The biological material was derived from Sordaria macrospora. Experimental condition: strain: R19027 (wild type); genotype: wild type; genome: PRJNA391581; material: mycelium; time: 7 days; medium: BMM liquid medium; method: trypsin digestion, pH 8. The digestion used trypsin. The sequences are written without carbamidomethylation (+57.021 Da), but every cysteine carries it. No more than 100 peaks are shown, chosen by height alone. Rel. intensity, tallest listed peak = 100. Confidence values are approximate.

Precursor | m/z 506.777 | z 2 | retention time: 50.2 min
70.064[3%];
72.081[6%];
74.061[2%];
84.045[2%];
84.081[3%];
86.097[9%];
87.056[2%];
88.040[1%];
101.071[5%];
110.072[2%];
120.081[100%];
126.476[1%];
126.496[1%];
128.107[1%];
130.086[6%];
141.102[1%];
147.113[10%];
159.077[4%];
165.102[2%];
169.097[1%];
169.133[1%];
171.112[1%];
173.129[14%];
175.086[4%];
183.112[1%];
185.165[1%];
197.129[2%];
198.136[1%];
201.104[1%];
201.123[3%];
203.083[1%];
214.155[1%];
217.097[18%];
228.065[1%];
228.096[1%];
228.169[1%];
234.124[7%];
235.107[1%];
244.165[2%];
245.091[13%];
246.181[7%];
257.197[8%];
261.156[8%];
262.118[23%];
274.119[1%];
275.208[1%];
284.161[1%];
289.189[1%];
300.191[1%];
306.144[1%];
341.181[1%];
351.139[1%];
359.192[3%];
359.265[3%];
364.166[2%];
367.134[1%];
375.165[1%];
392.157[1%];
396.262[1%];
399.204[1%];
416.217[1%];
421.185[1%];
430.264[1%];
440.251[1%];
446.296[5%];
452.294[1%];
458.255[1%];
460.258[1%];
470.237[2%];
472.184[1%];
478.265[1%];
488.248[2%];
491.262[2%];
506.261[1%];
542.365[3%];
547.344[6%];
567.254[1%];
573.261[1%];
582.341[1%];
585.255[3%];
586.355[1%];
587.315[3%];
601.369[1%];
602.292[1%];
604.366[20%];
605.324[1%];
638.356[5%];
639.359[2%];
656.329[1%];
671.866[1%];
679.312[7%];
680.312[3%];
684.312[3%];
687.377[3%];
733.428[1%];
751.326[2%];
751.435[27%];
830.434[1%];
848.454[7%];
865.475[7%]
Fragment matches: 147.113 (y1 +K), 246.181 (y2 +V), 359.265 (y3 +L), 446.296 (y4 +S), 547.344 (y5 +T), 604.366 (y6 +G), 751.435 (y7 +F), 865.475 (y8 +N), 262.118 (b2 +FN), 567.254 (b5 +FGT), 130.086 (y1-NH3), 228.169 (y2-H2O), 586.355 (y6-H2O), 733.428 (y7-H2O), 848.454 (y8-NH3), 245.091 (b2-NH3), 392.157 (b3-NH3), 234.124 (a2), 159.077 (internal GT), 173.129 (internal SL-CO), 183.112 (internal SL-H2O), 201.123 (internal SL), 300.191 (internal SLV), 306.144 (internal FGT), 359.192 (internal GTSL), 72.081 (V immonium), 74.061 (T immonium), 84.081 (K-NH3 immonium), 86.097 (L/I immonium), 87.056 (N immonium), 120.081 (F immonium)
Candidates, best first:
#1 FNFGTSLVK, probability 0.99
Modified residues: none; Elemental formula: C48H73N11O13; Theoretical neutral mass: 1011.5389 Da; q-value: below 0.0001; Species: Sordaria macrospora; Neutral mass: 1011.539 Da